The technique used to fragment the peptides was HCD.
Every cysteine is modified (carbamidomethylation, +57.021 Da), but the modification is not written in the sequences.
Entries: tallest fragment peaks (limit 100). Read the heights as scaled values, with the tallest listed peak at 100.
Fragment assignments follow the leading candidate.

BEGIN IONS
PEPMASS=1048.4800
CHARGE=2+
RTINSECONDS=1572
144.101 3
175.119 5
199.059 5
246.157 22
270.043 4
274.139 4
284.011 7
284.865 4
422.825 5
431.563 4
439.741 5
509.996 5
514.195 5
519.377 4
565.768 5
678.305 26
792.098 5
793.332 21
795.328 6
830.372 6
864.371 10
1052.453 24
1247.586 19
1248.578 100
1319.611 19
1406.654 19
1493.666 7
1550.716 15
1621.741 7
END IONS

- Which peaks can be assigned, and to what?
  175.12 -> y1; 246.16 -> y2; 678.31 -> y6; 793.33 -> y7; 864.37 -> y8; 1052.45 -> y10; 1248.58 -> y12; 1319.61 -> y13; 1406.65 -> y14; 1493.67 -> y15; 1550.72 -> y16; 1621.74 -> y17; 274.14 -> b3; 830.37 -> b10-H2O

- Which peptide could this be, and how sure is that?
  SSVNSAGSSAPVSTAN[Deamidated]STEDAR
Probability correct: 0.99
Lower-ranked matches: -

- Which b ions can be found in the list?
  b3.